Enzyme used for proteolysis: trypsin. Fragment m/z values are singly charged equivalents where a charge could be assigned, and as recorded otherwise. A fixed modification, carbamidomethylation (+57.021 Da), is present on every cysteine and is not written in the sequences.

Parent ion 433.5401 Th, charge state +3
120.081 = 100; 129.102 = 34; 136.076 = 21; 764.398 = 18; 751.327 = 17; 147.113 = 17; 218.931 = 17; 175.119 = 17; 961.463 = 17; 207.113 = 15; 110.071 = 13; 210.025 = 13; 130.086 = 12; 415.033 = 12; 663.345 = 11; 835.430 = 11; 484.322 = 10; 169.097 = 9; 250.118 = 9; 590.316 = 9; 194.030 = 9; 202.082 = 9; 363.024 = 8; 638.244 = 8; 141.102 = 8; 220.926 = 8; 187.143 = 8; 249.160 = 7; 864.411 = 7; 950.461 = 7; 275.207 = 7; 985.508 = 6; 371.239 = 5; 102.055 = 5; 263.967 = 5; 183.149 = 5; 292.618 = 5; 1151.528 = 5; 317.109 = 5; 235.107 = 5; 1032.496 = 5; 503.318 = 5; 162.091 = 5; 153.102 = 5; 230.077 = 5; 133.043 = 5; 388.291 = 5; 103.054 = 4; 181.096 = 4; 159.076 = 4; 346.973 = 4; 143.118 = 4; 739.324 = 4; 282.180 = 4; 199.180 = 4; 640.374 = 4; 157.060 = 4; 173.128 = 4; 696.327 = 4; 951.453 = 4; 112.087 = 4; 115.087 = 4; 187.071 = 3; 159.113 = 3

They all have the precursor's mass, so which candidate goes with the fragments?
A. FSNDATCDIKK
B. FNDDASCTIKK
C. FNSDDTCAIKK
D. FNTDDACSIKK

Answer: A
In terms of matched b and y ions, the counts are 10 for A, 4 for B, 6 for C and 4 for D.

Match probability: 99%
Fragment annotation: 120.081 is imm(F), 129.102 is y1-H2O, 764.398 is y6, 147.113 is y1, 207.113 is a2, 130.086 is y1-NH3, 663.345 is y5, 835.430 is y7, 950.461 is y8, 275.207 is y2, 1151.528 is y10, 317.109 is internal-SND, 235.107 is b2, 503.318 is y4, 133.043 is imm(C(cam)), 388.291 is y3